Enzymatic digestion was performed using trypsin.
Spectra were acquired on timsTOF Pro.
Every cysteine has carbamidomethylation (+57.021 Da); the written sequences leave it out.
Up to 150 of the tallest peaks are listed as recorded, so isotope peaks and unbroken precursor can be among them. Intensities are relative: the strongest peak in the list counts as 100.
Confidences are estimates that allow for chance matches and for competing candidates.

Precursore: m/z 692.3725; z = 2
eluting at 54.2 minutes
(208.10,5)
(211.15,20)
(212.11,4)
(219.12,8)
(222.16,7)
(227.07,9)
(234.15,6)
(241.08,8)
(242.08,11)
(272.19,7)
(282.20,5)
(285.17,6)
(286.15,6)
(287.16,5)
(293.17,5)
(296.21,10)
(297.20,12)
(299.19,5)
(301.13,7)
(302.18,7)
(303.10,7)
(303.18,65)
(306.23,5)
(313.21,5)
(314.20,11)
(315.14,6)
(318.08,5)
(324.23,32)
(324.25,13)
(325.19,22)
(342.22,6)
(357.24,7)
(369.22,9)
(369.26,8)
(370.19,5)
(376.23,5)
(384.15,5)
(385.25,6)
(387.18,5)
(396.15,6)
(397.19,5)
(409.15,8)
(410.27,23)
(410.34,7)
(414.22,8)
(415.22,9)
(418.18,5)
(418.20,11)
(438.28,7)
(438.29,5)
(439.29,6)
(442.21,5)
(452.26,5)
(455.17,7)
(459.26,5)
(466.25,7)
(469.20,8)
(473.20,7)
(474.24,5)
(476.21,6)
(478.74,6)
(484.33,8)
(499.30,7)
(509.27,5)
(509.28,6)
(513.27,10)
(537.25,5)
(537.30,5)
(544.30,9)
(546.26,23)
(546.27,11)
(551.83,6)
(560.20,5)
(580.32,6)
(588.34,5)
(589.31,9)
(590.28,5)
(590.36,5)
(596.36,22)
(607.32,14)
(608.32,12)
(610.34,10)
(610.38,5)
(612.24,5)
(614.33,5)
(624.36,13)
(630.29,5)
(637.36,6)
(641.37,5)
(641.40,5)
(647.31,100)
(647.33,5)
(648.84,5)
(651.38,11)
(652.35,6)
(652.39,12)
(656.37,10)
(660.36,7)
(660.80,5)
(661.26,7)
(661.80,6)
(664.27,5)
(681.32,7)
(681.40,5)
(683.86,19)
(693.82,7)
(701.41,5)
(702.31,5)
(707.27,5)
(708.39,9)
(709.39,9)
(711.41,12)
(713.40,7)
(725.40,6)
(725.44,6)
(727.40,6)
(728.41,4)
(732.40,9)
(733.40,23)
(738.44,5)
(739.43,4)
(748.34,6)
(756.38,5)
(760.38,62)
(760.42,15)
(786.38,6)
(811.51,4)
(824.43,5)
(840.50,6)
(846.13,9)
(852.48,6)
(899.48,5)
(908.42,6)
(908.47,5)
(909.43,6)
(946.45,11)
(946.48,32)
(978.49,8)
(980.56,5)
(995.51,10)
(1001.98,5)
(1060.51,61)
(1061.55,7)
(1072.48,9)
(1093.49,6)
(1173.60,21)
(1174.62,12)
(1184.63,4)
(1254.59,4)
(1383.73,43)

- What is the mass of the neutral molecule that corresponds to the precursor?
  Take the m/z, subtract 1.00728, multiply what remains by 2, and you get 1382.730 Da.

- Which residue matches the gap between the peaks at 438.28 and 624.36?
  The interval measures 186.08 and matches tryptophan (W), residue mass 186.08.

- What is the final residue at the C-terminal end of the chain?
  Arginine (R).

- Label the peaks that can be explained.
  y2 +QR 303.18
y3 +D 418.20
y4 +Q 546.26
y5 +T 647.31
y6 +L 760.38
y7 +W 946.48
y8 +N 1060.51
y9 +L 1173.60
b2 +PI 211.15
b3 +L 324.23
b4 +N 438.28
b5 +W 624.36
y2-NH3 286.15
y5-NH3 630.29
b5-NH3 607.32
a4 410.27
precursor-NH3(2+) 683.86
precursor 1383.73

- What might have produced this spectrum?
  PILNWLTQDQR (99%)